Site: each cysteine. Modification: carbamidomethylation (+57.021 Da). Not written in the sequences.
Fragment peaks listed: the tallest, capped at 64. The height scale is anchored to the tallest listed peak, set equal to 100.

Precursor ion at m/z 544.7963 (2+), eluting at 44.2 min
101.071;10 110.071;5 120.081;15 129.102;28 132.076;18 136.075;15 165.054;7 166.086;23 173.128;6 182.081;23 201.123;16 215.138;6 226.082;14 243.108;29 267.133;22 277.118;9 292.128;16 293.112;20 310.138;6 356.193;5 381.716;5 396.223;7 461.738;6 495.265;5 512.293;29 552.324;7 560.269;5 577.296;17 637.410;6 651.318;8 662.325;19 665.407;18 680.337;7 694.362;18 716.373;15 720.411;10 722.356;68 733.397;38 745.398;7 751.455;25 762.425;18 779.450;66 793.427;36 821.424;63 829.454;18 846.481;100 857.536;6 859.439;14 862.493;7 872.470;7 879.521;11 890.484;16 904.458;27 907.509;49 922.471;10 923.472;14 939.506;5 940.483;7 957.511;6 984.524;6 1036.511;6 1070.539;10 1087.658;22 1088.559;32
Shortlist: {"NQIRPGLQY": "99%"}
Modifications: none; Calculated mass: 1087.5774 Da; Error: +0.6 ppm; Share of listed intensity explained: 48%; Bond coverage: 5 of 8; Protein match: Spermatid perinuclear RNA-binding protein (STRBP, Q96SI9); Location: 396-404; Observed mass: 1087.578 Da
Peak assignments: y1 182.081, y2 310.138, y5 577.296, y6 733.397, y7 846.481, b2 243.108, b3 356.193, b4 512.293, b7 779.450, b8 907.509, y2-H2O 292.128, y2-NH3 293.112, y5-NH3 560.269, y6-NH3 716.373, y7-NH3 829.454, y8-NH3 957.511, b2-NH3 226.082, b4-NH3 495.265, b7-NH3 762.425, b7-NH3²⁺ 381.716, b8-NH3 890.484, a7 751.455, PGLQ internal 396.223, Q immonium 101.071, Y immonium 136.075

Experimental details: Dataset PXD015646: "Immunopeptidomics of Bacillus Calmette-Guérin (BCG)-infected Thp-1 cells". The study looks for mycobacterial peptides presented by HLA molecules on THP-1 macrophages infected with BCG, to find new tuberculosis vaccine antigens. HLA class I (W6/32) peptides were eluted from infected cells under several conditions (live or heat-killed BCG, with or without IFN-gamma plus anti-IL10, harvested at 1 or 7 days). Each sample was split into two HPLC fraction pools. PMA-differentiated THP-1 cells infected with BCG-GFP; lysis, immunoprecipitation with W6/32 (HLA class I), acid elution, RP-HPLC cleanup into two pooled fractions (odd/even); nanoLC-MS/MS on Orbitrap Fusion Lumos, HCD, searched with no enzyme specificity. Experimental condition: organism: Homo sapiens infected with Mycobacterium bovis BCG; strain: THP-1; material: macrophage-like cells (PMA-differentiated); treatment: infection with BCG-GFP; extract: HLA class I-bound peptides (W6/32 immunoprecipitation); fraction: pooled odd HPLC fractions. Enzyme field: none; sample not digested. The mass spectrometer used for acquisition was Orbitrap Fusion Lumos.